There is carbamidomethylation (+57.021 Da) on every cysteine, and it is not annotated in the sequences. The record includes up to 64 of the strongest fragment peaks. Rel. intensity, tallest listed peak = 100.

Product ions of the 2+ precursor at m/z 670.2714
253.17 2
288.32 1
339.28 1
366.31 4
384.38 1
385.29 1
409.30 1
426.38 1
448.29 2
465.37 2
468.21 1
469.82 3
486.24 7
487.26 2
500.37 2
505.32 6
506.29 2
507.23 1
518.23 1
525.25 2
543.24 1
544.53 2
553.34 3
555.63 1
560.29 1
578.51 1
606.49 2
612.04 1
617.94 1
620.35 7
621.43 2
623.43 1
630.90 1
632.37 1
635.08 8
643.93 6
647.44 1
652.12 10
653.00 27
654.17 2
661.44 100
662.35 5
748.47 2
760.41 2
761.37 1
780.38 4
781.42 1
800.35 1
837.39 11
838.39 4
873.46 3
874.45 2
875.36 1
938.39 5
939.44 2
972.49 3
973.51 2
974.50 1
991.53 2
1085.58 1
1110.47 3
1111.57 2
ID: QTGDTGCDGCLR
Confidence: 99%
Next best: nothing close
Elemental formula: C49H82N18O22S2
Error: -0.7 ppm
Backbone bonds with an ion: 7 of 11
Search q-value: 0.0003
Measured neutral mass: 1338.528 Da
Residues whose order the peaks leave open: Q1-T2, G3-D4, C10-R12
Peak labels:
661.44  precursor-H2O++
837.39  y7
486.24  b5-NH3
620.35  y5
505.32  y4
938.39  y8
838.39  y7 isotope
780.38  y6
1110.47  y10
469.82  y8++
939.44  y8 isotope
448.29  y3
621.43  y5 isotope
1111.57  y10 isotope
506.29  y4 isotope
781.42  y6 isotope

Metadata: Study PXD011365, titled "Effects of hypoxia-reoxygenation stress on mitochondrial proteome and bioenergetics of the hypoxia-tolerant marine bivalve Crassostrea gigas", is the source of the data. Organism(s): Magallana gigas. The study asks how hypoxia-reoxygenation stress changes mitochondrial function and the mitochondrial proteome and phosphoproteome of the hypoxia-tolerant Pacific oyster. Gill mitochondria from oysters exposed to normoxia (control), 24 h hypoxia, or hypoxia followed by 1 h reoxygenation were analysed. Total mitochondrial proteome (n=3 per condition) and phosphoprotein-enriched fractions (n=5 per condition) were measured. Enzymatic digestion was performed using trypsin. Fragmentation technique: CID. Fragment m/z values are accurate only to about 0.5.